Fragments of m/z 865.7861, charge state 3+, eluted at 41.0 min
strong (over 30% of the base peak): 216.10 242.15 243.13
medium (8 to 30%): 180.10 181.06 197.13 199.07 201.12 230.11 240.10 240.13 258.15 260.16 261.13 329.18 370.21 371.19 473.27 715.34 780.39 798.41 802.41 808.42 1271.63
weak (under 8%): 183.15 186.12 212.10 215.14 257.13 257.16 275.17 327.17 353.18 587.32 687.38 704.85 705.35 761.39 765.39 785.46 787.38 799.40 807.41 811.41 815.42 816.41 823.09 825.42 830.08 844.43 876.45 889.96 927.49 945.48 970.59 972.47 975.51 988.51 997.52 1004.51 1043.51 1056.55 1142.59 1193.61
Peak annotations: 199.07 b2-NH3; 216.10 b2; 242.15 y2-H2O; 243.13 y2-NH3; 260.16 y2; 329.18 b3; 370.21 y3-H2O; 371.19 y3-NH3; 704.85 b13^2+; 705.35 b13^2+ 13C; 715.34 b7; 761.39 b14^2+; 816.41 b15-H2O^2+; 825.42 b15^2+; 972.47 b9; 1043.51 b10; 1142.59 b11; 1271.63 b12
Suggested sequence: SQLSNNAKEAVEHLQKSELTQQL
Confidence in the match: confident, 99%
PTMs: none
Molecular formula: C109H183N33O40
Calculated mass: 2594.3300 Da
Mass error: +2.5 ppm
Matched intensity: 44%
Taxon: Homo sapiens

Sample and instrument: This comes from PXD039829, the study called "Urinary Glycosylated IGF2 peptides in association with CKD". Origin (species): Homo sapiens. Enzyme: none (no digestion step).